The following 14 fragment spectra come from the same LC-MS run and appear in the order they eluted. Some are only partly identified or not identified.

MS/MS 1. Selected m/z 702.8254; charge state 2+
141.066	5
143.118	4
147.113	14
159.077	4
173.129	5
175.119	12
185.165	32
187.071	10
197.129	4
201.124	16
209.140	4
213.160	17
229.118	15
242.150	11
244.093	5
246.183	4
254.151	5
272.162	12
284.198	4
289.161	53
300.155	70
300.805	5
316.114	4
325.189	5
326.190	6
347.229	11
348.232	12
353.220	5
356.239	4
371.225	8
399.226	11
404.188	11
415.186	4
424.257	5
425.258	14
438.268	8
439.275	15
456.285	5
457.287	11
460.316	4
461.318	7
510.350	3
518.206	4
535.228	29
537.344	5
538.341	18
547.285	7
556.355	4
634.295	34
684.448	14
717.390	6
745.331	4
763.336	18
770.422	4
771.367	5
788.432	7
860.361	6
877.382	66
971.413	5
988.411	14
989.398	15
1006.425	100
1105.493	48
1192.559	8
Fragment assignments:
175.119	y1
289.161	y2
404.188	y3
535.228	y4
634.295	y5
763.336	y6
877.382	y7
1006.425	y8
1105.493	y9
187.071	b2
300.155	b3
399.226	b4
518.206	y4-NH3
745.331	y6-H2O
860.361	y7-NH3
988.411	y8-H2O
989.398	y8-NH3
159.077	a2
272.162	a3
371.225	a4
185.165	internal IV-CO
201.124	internal DI-CO
213.160	internal IV
229.118	internal DI
244.093	internal EN
Peptide matches:
1. ADIVENQ[Deamidated]VMDNR, probability 95%

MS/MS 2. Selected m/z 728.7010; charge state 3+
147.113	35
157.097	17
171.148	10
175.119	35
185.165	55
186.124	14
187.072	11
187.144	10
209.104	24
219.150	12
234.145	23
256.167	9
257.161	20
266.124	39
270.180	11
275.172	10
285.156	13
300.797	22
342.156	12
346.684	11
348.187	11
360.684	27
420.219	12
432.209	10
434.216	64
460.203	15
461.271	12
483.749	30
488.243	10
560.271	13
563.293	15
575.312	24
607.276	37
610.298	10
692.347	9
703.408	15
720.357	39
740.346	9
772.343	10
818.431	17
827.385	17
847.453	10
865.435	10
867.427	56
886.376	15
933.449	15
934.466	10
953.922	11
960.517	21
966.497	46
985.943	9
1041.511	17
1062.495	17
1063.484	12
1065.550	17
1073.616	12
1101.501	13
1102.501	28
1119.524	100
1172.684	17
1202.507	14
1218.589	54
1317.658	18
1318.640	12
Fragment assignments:
147.113	y1
234.145	y2
348.187	y3
461.271	y4
575.312	y5
703.408	y6
818.431	y7
933.449	y8
1062.495	y9
1119.524	y10
560.271	y10^2+
1218.589	y11
1317.658	y12
266.124	b2
460.203	b4
607.276	b5
720.357	b6
360.684	b6^2+
867.427	b7
434.216	b7^2+
966.497	b8
483.749	b8^2+
1065.550	b9
1101.501	y10-H2O
1102.501	y10-NH3
432.209	a4
157.097	internal VG
187.072	internal GE
256.167	internal VVG
342.156	internal GHF
Peptide matches:
1. [Carbamidomethyl]-AHGHFLFVVGEDDKNLNSK, probability 40%
2. AH[Carbamidomethyl]GHFLFVVGEDDKNLNSK, probability 15%
3. AHGH[Carbamidomethyl]FLFVVGEDDKNLNSK, probability 15%

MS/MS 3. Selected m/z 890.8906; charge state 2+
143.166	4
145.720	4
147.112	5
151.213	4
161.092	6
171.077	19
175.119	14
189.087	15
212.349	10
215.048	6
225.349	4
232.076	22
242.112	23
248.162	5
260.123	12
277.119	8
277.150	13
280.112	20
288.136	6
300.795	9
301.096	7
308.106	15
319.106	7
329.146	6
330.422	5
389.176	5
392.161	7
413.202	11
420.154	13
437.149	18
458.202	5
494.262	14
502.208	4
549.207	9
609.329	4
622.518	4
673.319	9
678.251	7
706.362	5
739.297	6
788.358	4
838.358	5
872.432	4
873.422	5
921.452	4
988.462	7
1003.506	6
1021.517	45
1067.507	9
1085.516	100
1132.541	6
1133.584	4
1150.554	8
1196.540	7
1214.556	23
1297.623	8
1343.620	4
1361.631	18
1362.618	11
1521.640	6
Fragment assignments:
147.112	y1
248.162	y2
673.319	y5
788.358	y6
988.462	y8
1085.516	y9
1214.556	y10
1361.631	y11
1521.640	y12
189.087	b2
260.123	b3
420.154	b4
1067.507	y9-H2O
1196.540	y10-H2O
1343.620	y11-H2O
171.077	b2-H2O
242.112	b3-H2O
549.207	b5-H2O
678.251	b6-H2O
161.092	a2
392.161	a4
232.076	internal AC[Carbamidomethyl]
277.119	internal FE
280.112	internal C[Carbamidomethyl]F-CO
301.096	internal SAC[Carbamidomethyl]-H2O
308.106	internal C[Carbamidomethyl]F
319.106	internal SAC[Carbamidomethyl]
413.202	internal PSLD
437.149	internal C[Carbamidomethyl]FE
739.297	internal PSLDYM[Dioxidation]
Peptide matches:
1. TSAC[Carbamidomethyl]FEPSLDYM[Dioxidation]VTK, probability 90%

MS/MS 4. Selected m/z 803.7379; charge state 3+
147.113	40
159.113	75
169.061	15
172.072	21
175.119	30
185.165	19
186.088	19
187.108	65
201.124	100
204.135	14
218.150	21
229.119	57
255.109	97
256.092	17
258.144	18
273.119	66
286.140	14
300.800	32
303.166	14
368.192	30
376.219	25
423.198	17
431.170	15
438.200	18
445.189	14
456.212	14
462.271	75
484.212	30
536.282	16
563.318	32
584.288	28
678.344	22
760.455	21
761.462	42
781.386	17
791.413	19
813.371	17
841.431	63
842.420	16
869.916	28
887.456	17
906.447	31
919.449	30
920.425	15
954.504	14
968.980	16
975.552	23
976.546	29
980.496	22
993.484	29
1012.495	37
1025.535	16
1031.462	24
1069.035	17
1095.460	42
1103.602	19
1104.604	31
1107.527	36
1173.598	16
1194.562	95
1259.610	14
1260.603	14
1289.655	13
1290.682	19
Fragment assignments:
175.119	y1
584.288	y5
841.431	y8
954.504	y9
1025.535	y10
1259.610	y12
813.371	y16^2+
869.916	y17^2+
919.449	y18^2+
968.980	y19^2+
1012.495	y20^2+
1069.035	y21^2+
172.072	b2
273.119	b3
980.496	y20-CH4SO^2+
255.109	b3-H2O
256.092	b3-NH3
368.192	b4-H2O
456.212	b5-NH3
258.144	internal IGS
1260.603	y12 isotope
Peptide matches:
1. NGTISVVLGGDHSM[Oxidation]AIGSISGH[Carbamidomethyl]AR, probability 70%

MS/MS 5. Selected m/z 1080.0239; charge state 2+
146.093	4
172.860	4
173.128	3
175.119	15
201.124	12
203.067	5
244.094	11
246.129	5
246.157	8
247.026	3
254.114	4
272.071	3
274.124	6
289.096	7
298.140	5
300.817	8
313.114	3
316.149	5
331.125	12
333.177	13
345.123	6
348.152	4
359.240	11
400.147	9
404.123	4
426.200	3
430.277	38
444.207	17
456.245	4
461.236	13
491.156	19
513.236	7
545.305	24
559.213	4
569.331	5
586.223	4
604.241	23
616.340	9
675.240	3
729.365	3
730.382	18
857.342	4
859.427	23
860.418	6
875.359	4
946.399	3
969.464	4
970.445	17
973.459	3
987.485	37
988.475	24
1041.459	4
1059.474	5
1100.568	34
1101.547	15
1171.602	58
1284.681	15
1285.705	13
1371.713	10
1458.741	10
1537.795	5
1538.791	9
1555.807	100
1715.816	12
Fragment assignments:
175.119	y1
246.157	y2
359.240	y3
430.277	y4
545.305	y5
616.340	y6
730.382	y7
859.427	y8
987.485	y9
1100.568	y10
1171.602	y11
1284.681	y12
1371.713	y13
1458.741	y14
1555.807	y15
1715.816	y16
201.124	b2
316.149	b3
444.207	b4
604.241	b5
875.359	b8
1059.474	b10
969.464	y9-H2O
1537.795	y15-H2O
1538.791	y15-NH3
298.140	b3-H2O
426.200	b4-H2O
586.223	b5-H2O
857.342	b8-H2O
970.445	b9-H2O
1041.459	b10-H2O
173.128	a2
203.067	internal SD
244.094	internal DQ
289.096	internal QC[Carbamidomethyl]
313.114	internal SDQ-H2O
331.125	internal SDQ
345.123	internal C[Carbamidomethyl]PS
404.123	internal DQC[Carbamidomethyl]
456.245	internal PSSLA
491.156	internal SDQC[Carbamidomethyl]
569.331	internal PSSLAI
Peptide matches:
1. ISDQC[Carbamidomethyl]PSSLAIQENAN[Deamidated]ALAR, probability 99%

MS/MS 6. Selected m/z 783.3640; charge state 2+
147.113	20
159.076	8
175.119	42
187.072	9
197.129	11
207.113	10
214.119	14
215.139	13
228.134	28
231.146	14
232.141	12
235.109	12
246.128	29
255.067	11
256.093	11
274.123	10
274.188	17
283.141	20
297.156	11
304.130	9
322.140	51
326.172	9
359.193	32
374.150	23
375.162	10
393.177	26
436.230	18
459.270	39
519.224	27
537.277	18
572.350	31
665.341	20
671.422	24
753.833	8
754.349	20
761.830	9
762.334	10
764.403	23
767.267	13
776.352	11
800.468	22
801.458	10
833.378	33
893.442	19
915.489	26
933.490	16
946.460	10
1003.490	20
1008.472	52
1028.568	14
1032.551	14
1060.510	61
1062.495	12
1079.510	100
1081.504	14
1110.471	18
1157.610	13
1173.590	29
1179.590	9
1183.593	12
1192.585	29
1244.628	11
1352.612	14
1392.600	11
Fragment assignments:
175.119	y1
274.188	y2
459.270	y4
572.350	y5
671.422	y6
800.468	y7
915.489	y8
1028.568	y9
228.134	b2
Peptide matches:
1. VQQEIDEVIGQVR with an iron(III) ion in place of three protons (+52.911 Da); the site is not settled, probability 90%

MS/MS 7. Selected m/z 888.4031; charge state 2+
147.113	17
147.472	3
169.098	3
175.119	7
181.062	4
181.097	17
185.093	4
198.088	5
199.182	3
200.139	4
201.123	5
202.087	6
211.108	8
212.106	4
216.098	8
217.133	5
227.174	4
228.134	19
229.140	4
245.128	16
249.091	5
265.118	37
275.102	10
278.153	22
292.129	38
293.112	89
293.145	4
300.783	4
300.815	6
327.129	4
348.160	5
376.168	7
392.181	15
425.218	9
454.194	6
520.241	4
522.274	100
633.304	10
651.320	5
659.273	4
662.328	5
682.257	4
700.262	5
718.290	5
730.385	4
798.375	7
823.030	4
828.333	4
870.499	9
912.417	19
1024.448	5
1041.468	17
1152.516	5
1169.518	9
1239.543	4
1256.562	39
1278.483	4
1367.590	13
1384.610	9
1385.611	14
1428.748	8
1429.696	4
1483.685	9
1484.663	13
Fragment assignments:
147.113	y1
278.153	y2
425.218	y3
522.274	y4
651.320	y5
798.375	y6
912.417	y7
1041.468	y8
1169.518	y9
1256.562	y10
1384.610	y11
1483.685	y12
293.112	b2
392.181	b3
520.241	b4
633.304	y5-H2O
1024.448	y8-NH3
1152.516	y9-NH3
1239.543	y10-NH3
1367.590	y11-NH3
275.102	b2-H2O
265.118	a2
198.088	internal QS-H2O
200.139	internal VQ-CO
216.098	internal QS
217.133	internal PF-CO
228.134	internal VQ
245.128	internal PF
376.168	internal PFM
1385.611	y11 isotope
Peptide matches:
1. YQ[Deamidated]VQSQENFEPFMK, probability 85%

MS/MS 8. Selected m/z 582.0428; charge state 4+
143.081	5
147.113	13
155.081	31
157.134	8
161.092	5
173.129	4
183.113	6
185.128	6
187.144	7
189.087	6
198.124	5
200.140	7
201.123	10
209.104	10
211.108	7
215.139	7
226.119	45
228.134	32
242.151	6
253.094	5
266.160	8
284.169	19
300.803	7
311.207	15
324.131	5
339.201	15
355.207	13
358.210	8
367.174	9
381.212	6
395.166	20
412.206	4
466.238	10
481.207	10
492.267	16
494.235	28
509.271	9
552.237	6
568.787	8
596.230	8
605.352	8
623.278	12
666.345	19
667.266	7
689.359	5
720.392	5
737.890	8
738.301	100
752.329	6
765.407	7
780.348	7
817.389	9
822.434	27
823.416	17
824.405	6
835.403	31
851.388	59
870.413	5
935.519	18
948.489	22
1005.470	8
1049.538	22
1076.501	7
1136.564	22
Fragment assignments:
147.113	y1
284.169	y2
355.207	y3
492.267	y4
605.352	y5
835.403	y7
948.489	y8
1049.538	y9
1136.564	y10
568.787	y10^2+
689.359	y13^2+
737.890	y14^2+
143.081	b2
395.166	b4
494.235	b5
623.278	b6
738.301	b7
851.388	b8
1005.470	b10
1076.501	b11
266.160	y2-H2O
817.389	y7-H2O
466.238	y8-NH3^2+
367.174	a4
155.081	internal PG
157.134	internal AL-CO
161.092	internal ST-CO
173.129	internal LS-CO
183.113	internal LS-H2O
185.128	internal AL
187.144	internal TL-CO
189.087	internal ST
201.123	internal LS
209.104	internal HA
215.139	internal TL
226.119	internal PGA
242.151	internal GAL
253.094	internal DH
324.131	internal ADH
339.201	internal LPGA
481.207	internal DHVE
Peptide matches:
1. AADHVEDLPGALSTLS[Formyl]DLHAHK, probability 90%

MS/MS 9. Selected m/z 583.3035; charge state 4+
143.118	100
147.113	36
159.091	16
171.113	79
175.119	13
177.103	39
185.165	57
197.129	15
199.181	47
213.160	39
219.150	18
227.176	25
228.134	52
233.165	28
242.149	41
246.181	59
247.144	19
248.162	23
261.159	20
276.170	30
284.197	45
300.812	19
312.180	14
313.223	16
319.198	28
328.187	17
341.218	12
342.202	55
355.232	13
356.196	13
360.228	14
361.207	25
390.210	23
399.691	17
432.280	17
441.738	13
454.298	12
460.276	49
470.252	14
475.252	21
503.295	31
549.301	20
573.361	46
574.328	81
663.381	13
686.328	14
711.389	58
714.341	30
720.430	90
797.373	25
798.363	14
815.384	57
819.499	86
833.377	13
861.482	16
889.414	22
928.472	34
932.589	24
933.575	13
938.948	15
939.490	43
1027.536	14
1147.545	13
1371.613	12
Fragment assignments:
147.113	y1
248.162	y2
319.198	y3
432.280	y4
889.414	y14^2+
938.948	y15^2+
171.113	b2
228.134	b3
341.218	b4
454.298	b5
143.118	a2
313.223	a4
242.149	internal AGL
284.197	internal GLL
355.232	internal AGLL
159.091	immonium W
Peptide matches:
1. VAGLLVLNYSHDYNHW[Oxidation]LATK, probability 35%
2. VAGLLVLNYSH[Oxidation]DYNHWLATK, probability 25%

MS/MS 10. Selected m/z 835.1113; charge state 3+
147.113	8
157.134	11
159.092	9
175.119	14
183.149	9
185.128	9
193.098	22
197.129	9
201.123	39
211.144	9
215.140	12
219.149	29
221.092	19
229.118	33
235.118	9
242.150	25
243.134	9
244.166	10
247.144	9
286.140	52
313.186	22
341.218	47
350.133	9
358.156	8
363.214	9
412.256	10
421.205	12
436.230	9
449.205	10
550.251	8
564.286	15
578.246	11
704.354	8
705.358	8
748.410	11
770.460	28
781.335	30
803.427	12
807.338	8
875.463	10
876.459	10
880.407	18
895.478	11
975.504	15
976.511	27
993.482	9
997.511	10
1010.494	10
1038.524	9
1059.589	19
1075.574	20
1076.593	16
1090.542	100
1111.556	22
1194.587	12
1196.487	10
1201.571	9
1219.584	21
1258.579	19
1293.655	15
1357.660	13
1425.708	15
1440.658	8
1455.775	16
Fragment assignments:
147.113	y1
244.166	y2
341.218	y3
412.256	y4
997.511	y9
1455.775	y13
242.150	b3
159.092	immonium W
Peptide matches:
1. AAVLW[Oxidation]EPHKPFTIEDIEVAPPK, probability 30%
2. AAVLWEP[Oxidation]HKPFTIEDIEVAPPK, probability 5%

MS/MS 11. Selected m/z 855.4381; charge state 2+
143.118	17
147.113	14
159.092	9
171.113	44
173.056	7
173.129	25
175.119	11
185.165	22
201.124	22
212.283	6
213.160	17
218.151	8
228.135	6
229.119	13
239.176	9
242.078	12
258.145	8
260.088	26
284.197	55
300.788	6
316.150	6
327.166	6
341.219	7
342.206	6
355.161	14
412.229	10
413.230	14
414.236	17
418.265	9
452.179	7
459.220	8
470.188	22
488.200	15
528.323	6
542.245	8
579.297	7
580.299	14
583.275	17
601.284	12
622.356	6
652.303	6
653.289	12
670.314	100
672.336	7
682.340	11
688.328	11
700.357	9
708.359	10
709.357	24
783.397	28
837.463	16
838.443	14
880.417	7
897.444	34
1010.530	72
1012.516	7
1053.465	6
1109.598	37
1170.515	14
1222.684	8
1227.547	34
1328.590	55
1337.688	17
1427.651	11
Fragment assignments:
147.113	y1
459.220	y4
670.314	y6
783.397	y7
897.444	y8
1010.530	y9
1109.598	y10
1222.684	y11
173.056	b2
260.088	b3
488.200	b5
601.284	b6
700.357	b7
327.166	y3-H2O
652.303	y6-H2O
653.289	y6-NH3
880.417	y8-NH3
242.078	b3-H2O
355.161	b4-H2O
470.188	b5-H2O
583.275	b6-H2O
682.340	b7-H2O
173.129	internal SI-CO
185.165	internal LV-CO
201.124	internal SI
213.160	internal LV
228.135	internal IN
229.119	internal ID
258.145	internal GSI
316.150	internal SID
341.219	internal INL
Peptide matches:
1. DGSIDLVINLPNNN[Ammonia-loss]TK, probability 45%
2. DGSIDLVINLPNN[Ammonia-loss]NTK, probability 20%
3. DGSIDLVINLPN[Ammonia-loss]NNTK, probability 5%

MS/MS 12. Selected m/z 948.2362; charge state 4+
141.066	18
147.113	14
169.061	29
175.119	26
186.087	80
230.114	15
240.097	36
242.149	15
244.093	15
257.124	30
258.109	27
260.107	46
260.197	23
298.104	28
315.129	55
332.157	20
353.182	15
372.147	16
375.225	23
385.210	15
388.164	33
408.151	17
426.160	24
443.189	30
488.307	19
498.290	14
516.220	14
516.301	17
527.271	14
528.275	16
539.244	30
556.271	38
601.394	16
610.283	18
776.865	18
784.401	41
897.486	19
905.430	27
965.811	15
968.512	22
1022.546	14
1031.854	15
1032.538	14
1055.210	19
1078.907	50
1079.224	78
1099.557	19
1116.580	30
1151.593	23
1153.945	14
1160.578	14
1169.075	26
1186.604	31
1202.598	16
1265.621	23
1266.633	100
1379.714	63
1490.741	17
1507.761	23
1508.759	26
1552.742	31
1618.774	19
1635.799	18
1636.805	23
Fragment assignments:
175.119	y1
527.271	y5
784.401	y8
897.486	y9
968.512	y10
1099.557	y11
1186.604	y12
1552.742	y16
776.865	y16^2+
1032.538	y21^2+
1169.075	y24^2+
1055.210	y32^3+
1078.907	y33^3+
1116.580	y34^3+
186.087	b2
315.129	b3
443.189	b4
556.271	b5
1160.578	y24-NH3^2+
169.061	b2-NH3
298.104	b3-NH3
426.160	b4-NH3
539.244	b5-NH3
610.283	b6-NH3
528.275	a5
230.114	internal TQ
240.097	internal EQ-H2O
242.149	internal QL
244.093	internal NE
258.109	internal EQ
Peptide matches:
1. ANEQLAAVVAETQKN[Deamidated]GTISVVLGGDHSMAIGSISGHAR, probability 80%

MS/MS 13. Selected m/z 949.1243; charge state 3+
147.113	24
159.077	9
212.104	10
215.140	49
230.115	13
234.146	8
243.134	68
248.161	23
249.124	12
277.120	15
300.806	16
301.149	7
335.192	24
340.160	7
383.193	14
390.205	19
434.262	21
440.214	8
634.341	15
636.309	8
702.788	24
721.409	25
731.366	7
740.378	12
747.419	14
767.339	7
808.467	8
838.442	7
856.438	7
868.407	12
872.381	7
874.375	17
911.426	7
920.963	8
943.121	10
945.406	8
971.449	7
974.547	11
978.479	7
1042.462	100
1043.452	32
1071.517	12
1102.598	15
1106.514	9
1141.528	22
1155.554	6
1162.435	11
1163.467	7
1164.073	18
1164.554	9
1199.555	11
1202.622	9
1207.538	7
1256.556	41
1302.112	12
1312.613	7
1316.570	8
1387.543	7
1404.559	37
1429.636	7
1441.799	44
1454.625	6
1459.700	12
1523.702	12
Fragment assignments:
147.113	y1
248.161	y2
335.192	y3
434.262	y4
634.341	y6
747.419	y7
974.547	y9
1102.598	y10
1441.799	y13
721.409	y13^2+
920.963	y16^2+
978.479	y17^2+
1071.517	y19^2+
1164.073	y21^2+
1302.112	y23^2+
911.426	y24^3+
243.134	b2
390.205	b3
1404.559	b12
872.381	b15^2+
1106.514	b19^2+
1155.554	y21-NH3^2+
1387.543	b12-NH3
215.140	a2
943.121	prec-H2O^3+
212.104	internal PN
249.124	internal EF-CO
277.120	internal EF
Peptide matches:
1. IEFEGQSVDFVDPNKQNLIAEVSTK and a calcium ion in place of two protons (+37.947 Da), position not fixed by the fragments, probability 90%

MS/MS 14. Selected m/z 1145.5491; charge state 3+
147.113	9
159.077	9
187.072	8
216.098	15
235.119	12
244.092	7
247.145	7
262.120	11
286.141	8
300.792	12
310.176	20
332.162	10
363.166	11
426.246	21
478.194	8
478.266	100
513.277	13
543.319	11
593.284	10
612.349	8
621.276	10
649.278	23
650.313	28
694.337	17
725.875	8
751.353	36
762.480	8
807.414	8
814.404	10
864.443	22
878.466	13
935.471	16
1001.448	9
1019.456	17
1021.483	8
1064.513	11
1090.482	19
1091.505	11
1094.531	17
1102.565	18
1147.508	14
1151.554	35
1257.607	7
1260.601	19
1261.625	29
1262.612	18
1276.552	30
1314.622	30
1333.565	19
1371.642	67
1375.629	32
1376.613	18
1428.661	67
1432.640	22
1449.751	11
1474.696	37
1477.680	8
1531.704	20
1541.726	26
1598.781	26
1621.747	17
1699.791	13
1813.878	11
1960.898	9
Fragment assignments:
147.113	y1
310.176	y2
478.266	y4
650.313	y5
751.353	y6
864.443	y7
935.471	y8
1064.513	y9
1151.554	y10
1314.622	y11
1371.642	y12
1428.661	y13
1541.726	y14
1598.781	y15
1699.791	y16
1813.878	y17
1960.898	y18
649.278	b6
1019.456	b10
1090.482	b11
1147.508	b12
1276.552	b13
1375.629	b14
1474.696	b15
1621.747	b16
1021.483	y19-H2O^2+
1001.448	b10-H2O
621.276	a6
159.077	internal TG
187.072	internal GE
216.098	internal NT
235.119	internal HP
247.145	internal VF
262.120	internal FN
286.141	internal GEV
332.162	internal PAY
363.166	internal FNT
Peptide matches:
1. GYSFGHPSSVAGEVVFNTGLGGYSEALTD[Carbamidomethyl]PAYK, probability 65%
2. GYSFGHPSSVAGEVVFNTGLGGYSE[Carbamidomethyl]ALTDPAYK, probability 10%

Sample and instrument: The material is from Rattus norvegicus. Experimental condition: strain: Sprague-Dawley; material: liver; treatment: none (standard diet alone); dose: 0 mg/kg body weight; medium: standard diet; time: 12 weeks. Protein digestion was performed with trypsin. MS instrument: Q Exactive | fragmentation: HCD.